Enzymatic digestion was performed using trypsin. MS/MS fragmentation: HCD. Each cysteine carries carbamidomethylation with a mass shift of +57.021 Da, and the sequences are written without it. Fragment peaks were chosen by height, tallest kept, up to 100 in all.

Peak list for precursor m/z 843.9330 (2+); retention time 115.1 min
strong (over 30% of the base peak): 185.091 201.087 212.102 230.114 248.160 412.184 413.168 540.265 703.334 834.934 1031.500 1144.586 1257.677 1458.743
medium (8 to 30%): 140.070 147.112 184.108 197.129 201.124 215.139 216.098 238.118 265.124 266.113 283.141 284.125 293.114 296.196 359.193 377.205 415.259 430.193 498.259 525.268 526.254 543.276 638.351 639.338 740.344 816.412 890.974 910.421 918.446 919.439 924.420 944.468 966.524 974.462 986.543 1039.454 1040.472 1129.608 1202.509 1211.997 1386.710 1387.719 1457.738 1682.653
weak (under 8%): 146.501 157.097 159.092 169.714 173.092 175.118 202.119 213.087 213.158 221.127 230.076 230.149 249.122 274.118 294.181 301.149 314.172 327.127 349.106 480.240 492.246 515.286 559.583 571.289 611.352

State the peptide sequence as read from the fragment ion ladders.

With m/z 843.9330 and charge 2+, the precursor has a neutral mass of 1685.851 Da.

y-ion series, C-terminus onward, starting at 19.018 (water plus a proton):
y1 147.112: +128.094 = K
y2 248.160: +101.048 = T
y3 377.205: +129.045 = E
y4 540.265: +163.060 = Y
y5 703.334: +163.069 = Y
y6 816.412: +113.078 = L/I
y7 944.468: +128.056 = Q
y8 1031.500: +87.032 = S
y9 1144.586: +113.086 = L/I
y10 1257.677: +113.091 = L/I
y11 1386.710: +129.033 = E
y12 1457.738: +71.028 = A
Subtract the last y ion from the whole peptide (MH+): 229.12 = possibly Q + T (order not shown)

b ladder, starting at 1.007 for a proton, read from the N-terminus:
b2 230.114: +229.107 = possibly Q + T (order not shown)
b3 301.149: +71.035 = A
b4 430.193: +129.044 = E
b5 543.276: +113.083 = L/I

Together the steps give [gap 229.107]AELLSQLYYETK, with each open stretch written as its mass. L stands for leucine or isoleucine, which have the same mass.

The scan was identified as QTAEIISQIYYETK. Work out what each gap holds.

QT accounts for the 229.107 gap (calc. 229.106).
The peptide's calculated mass is 1685.851 Da.

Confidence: 0.99
Assignments: y1+ = 147.11, y2+ = 248.16, y3+ = 377.21, y4+ = 540.27, y5+ = 703.33, y6+ = 816.41, y7+ = 944.47, y8+ = 1031.50, y9+ = 1144.59, y10+ = 1257.68, y11+ = 1386.71, y12+ = 1457.74, b2+ = 230.11, b3+ = 301.15, b4+ = 430.19, b5+ = 543.28, y2-H2O+ = 230.15, y3-H2O+ = 359.19, b2-H2O+ = 212.10, b2-NH3+ = 213.09, b3-H2O+ = 283.14, b3-NH3+ = 284.13, b4-H2O+ = 412.18, b4-NH3+ = 413.17, b5-H2O+ = 525.27, b5-NH3+ = 526.25, b6-H2O+ = 638.35, b6-NH3+ = 639.34, b9-H2O+ = 966.52, a2+ = 202.12, precursor-H2O++ = 834.93, internal TA = 173.09, internal AE = 201.09, internal IS = 201.12, internal SQ = 216.10, internal YE = 293.11, internal AEI = 314.17, internal SQIY = 492.25, y11+ isotope = 1387.72